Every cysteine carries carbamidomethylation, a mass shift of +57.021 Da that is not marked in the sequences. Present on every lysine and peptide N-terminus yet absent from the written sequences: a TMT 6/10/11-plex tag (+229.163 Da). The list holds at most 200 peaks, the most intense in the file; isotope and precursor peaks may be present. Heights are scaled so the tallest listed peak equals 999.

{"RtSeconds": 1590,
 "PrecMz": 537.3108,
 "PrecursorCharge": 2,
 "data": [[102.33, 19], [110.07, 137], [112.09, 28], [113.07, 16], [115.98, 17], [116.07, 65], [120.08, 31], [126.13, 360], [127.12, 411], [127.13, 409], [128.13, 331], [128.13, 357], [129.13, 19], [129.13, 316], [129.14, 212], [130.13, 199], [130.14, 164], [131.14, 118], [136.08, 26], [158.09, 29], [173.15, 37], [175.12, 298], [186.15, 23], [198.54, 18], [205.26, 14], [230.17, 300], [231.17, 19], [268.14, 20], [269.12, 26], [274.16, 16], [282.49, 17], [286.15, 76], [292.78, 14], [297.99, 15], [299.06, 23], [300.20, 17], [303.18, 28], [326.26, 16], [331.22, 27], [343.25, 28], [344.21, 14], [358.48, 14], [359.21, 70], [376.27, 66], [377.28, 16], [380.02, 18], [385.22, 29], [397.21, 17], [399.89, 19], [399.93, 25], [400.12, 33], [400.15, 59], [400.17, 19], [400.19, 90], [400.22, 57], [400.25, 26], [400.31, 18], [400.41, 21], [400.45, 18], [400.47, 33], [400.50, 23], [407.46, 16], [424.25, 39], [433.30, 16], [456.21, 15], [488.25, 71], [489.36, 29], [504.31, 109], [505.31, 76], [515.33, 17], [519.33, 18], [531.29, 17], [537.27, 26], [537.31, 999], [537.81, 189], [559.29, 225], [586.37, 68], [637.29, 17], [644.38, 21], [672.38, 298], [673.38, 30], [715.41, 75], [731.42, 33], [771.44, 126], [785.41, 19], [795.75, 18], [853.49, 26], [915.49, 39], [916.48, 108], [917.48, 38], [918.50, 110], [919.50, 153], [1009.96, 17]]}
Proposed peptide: EEALVQR, 95%
Chemical formula: C43[13C]4H81N12[15N]O15
Calculated monoisotopic mass: 1072.6080 Da
Precursor error: -0.9 ppm
Explained intensity: 74%
Cleavages seen: 6 of 6
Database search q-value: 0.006
Precursor neutral mass: 1072.607 Da
Residues whose order the peaks leave open: none
Annotation: immonium R-NH3 112.09 | tag reporter 126.13 | tag reporter 127.12 | tag reporter 127.13 | tag reporter 128.13 | tag reporter 128.13 | tag reporter 129.13 | tag reporter 129.13 | tag reporter 129.14 | tag reporter 130.13 | tag reporter 130.14 | tag reporter 131.14 | y_1-NH3+ 158.09 | y_1+ 175.12 | tag ion 230.17 | tag ion iso1 231.17 | y_2-NH3+ 286.15 | y_2+ 303.18 | a_1+ 331.22 | b_1+ 359.21 | y_3-NH3+ 385.22 | b_2+ 488.25 | y_4+ 515.33 | a_3+ 531.29 | precursor++ 537.31 | precursor++ iso1 537.81 | b_3+ 559.29 | y_5+ 586.37 | a_4+ 644.38 | b_4+ 672.38 | b_4+ iso1 673.38 | y_6+ 715.41 | b_5+ 771.44

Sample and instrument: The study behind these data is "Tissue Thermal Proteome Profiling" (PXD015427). The sample comes from Rattus norvegicus. Thermal proteome profiling is applied to tissues from animals dosed with the histone deacetylase inhibitor panobinostat, and to whole blood, to map proteome-wide thermal stability and organ-specific target and off-target engagement. Samples heated across a temperature range are multiplexed with TMT10 labels, so each run holds several temperature points. Protein digestion was performed with trypsin. Fragmentation by HCD; spectra measured on Q Exactive.